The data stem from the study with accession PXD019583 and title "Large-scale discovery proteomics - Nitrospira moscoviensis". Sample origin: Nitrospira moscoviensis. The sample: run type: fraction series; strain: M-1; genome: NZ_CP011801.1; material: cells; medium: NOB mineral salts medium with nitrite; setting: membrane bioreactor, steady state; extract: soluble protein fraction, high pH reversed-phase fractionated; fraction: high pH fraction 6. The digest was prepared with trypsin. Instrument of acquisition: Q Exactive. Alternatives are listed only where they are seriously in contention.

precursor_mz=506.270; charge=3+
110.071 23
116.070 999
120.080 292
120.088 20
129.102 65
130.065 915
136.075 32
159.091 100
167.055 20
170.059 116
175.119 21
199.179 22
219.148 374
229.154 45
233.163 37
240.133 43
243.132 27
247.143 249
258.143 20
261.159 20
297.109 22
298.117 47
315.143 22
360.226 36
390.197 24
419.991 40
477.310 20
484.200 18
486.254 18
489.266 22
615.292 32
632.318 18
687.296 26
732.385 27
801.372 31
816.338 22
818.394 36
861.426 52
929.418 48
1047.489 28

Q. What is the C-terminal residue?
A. Proline, written P.

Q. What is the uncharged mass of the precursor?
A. Subtract 1.00728 from the m/z and multiply the result by 3: 1515.788 Da.

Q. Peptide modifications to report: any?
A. No, nothing to report.

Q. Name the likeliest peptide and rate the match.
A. VFIEKDEWQLLP
Chance of being right: 99%

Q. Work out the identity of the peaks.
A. 116.070 y1; 120.080 Imm-F; 159.091 Imm-W; 219.148 a2; 229.154 y2; 233.163 internal FI-CO; 240.133 internal EK-H2O; 243.132 internal IE; 247.143 b2; 258.143 internal EK; 261.159 internal FI; 315.143 internal WQ; 360.226 b3; 390.197 internal FIE; 486.254 internal IEKD; 489.266 b4; 732.385 b6; 861.426 b7; 1047.489 b8